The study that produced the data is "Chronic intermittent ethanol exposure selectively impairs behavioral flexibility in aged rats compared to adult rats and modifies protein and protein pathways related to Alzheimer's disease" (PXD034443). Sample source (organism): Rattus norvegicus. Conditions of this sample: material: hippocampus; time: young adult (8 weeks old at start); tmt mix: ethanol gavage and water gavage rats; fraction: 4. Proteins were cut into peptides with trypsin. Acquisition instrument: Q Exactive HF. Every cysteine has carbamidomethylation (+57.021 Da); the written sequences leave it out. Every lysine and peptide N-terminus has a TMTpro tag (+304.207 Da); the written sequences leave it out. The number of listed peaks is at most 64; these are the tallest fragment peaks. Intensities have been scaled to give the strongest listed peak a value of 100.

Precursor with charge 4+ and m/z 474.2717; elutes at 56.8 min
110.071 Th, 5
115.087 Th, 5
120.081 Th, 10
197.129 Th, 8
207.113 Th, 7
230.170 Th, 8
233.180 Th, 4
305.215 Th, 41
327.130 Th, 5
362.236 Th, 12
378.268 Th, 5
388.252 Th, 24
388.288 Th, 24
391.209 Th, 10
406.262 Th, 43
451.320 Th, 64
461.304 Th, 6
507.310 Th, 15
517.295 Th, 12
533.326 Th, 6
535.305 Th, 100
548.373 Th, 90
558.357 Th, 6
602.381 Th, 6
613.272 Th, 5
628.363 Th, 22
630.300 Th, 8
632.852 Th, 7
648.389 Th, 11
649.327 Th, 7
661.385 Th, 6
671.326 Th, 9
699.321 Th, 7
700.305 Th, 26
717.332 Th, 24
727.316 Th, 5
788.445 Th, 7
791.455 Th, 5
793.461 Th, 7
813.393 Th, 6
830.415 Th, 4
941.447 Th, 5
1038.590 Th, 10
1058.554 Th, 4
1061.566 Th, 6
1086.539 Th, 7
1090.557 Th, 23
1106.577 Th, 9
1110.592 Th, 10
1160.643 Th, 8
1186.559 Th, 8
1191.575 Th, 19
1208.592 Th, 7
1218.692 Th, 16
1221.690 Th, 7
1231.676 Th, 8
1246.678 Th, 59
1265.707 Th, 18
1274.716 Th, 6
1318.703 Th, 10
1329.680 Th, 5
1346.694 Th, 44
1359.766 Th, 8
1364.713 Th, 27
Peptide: TEISFRPND[Dehydrated]PK, medium, 70%; alternatively TEIS[Dehydrated]FRPNDPK, very low, 15%
Same sequence; the site is what is uncertain.
Protein match: Sodium/potassium-transporting ATPase subunit beta-1 (Atp1b1, P07340); Protein's organism: Rattus norvegicus
Fragment assignments under the best match: b2 (535.305); y2 (548.373); y1 (451.320); y8 (1246.678); b9 (1346.694); b1 (406.262); intact tag (305.215); y3-NH3 (628.363); a2 (507.310); b2-H2O (517.295); b3 (648.389); int(SFR) (391.209); imm(F) (120.081); a9 (1318.703); b6 (1038.590); b8-H2O (1231.676); y9 (1359.766); b9-NH3 (1329.680); a1 (378.268)